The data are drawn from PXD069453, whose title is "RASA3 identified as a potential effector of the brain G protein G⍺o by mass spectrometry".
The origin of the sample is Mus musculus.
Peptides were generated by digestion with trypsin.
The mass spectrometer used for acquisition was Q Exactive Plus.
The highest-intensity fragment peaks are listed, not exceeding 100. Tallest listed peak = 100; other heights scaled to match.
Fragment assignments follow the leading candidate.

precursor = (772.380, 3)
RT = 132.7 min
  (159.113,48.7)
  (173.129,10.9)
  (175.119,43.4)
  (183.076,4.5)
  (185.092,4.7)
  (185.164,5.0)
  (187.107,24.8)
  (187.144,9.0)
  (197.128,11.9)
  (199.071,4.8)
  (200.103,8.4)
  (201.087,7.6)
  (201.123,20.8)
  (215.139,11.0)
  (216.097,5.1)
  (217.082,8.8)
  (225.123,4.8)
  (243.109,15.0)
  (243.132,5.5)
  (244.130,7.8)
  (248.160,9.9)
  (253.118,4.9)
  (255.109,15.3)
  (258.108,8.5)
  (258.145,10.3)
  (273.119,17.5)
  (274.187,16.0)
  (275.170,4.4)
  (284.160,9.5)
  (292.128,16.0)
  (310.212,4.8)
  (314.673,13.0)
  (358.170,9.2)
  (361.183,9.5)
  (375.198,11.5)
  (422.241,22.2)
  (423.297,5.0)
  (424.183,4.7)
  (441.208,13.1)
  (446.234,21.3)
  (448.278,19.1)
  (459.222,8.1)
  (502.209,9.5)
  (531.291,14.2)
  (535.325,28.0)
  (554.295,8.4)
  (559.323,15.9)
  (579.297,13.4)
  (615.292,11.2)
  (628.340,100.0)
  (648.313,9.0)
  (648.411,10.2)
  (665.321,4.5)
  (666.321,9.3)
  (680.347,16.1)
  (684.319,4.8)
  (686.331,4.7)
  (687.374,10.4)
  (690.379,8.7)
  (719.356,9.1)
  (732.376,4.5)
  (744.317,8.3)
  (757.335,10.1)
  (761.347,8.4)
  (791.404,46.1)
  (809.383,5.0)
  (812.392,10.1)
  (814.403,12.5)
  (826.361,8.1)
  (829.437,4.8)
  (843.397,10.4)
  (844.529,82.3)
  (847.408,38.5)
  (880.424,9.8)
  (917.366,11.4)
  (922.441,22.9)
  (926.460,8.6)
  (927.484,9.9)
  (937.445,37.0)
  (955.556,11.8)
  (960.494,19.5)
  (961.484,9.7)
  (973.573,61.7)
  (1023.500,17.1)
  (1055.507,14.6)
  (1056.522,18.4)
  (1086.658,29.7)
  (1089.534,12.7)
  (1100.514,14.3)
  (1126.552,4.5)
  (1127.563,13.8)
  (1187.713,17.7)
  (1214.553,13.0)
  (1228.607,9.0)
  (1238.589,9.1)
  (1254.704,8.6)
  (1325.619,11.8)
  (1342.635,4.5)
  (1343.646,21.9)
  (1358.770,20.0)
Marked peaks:
mz,ion
175.119,y1
361.183,y3
531.291,y5
628.340,y6
314.673,y6²⁺
791.404,y7
922.441,y8
1023.500,y9
1238.589,y12
1325.619,y13
244.130,b2
273.119,y2-NH3
216.097,internal GGT
258.145,internal LSG
358.170,internal ANTA
Leading candidate: KDLYANTALSGGTTMYPGIADR, probability 0.90
Mods: none
Calculated mass: 2314.1263 Da
Matched intensity: 23%
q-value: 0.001
Neutral mass: 2314.118 Da